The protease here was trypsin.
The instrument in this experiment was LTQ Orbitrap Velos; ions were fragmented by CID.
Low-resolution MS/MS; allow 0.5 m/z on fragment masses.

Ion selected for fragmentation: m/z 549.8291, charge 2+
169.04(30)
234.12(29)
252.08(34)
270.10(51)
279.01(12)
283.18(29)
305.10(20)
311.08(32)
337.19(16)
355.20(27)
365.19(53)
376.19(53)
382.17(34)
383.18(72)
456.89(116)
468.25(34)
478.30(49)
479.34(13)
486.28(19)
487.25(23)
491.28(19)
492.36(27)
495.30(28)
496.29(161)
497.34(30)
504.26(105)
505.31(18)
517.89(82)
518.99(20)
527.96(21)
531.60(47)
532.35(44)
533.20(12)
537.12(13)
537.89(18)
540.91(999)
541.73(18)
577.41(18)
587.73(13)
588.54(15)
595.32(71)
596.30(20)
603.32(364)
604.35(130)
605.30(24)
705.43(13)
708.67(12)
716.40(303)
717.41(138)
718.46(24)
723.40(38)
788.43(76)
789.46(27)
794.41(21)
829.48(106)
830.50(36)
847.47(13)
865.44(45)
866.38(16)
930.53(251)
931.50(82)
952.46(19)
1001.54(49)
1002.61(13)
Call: PATILVQAASK
Conf.: moderate, 65%
Other candidates: PATLLVQAASK, very low, 30%
Mass alone cannot separate the I and L versions.
Observed mass: 1097.644 Da
Interpreted peaks (first sequence): 169.04 -> b2, 234.12 -> y2, 252.08 -> b3-H2O, 270.10 -> b3, 305.10 -> y3, 355.20 -> a4, 365.19 -> b4-H2O, 376.19 -> y4, 383.18 -> b4, 456.89 -> y9-H2O^2, 468.25 -> a5, 478.30 -> b5-H2O, 479.34 -> b5-H2O iso1, 487.25 -> y5-NH3, 496.29 -> b5, 497.34 -> b5 iso1, 504.26 -> y5, 505.31 -> y5 iso1, 540.91 -> precursor-H2O^2, 595.32 -> b6, 596.30 -> b6 iso1, 603.32 -> y6, 604.35 -> y6 iso1, 716.40 -> y7, 717.41 -> y7 iso1, 723.40 -> b7, 794.41 -> b8, 829.48 -> y8, 830.50 -> y8 iso1, 865.44 -> b9, 866.38 -> b9 iso1, 930.53 -> y9, 931.50 -> y9 iso1, 1001.54 -> y10, 1002.61 -> y10 iso1